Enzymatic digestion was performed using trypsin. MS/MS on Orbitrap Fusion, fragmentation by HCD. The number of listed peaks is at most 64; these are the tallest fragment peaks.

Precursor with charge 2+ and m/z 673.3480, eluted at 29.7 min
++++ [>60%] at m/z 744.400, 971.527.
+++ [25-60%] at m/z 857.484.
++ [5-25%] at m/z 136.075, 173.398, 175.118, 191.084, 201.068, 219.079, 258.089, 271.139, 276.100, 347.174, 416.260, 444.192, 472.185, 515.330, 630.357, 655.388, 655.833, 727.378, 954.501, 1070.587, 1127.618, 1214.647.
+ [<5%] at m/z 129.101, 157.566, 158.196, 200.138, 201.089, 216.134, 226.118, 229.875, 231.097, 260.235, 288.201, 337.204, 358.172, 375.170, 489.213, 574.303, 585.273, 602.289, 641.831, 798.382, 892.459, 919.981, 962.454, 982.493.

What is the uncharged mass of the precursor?
Neutral mass = 2 × (m/z − 1.00728) = 1344.681 Da.

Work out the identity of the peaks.
y1 +R: 175.118
y2 +I: 288.201
y3 +Q: 416.260
y4 +V: 515.330
y5 +D: 630.357
y6 +N: 744.400
y7 +I: 857.484
y8 +N: 971.527
y9 +V: 1070.587
y10 +G: 1127.618
y11 +S: 1214.647
b2 +MS: 219.079
b3 +G: 276.100
b4 +V: 375.170
b5 +N: 489.213
b6 +I: 602.289
y6-17: 727.378
y8-17: 954.501
b2-18: 201.068
b3-18: 258.089
b5-17: 472.185
b6-17: 585.273
a2: 191.084
a4: 347.174
a6: 574.303
internal-GVN: 271.139
internal-SGVN: 358.172

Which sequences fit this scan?
MSGVNINDVQIR (99%)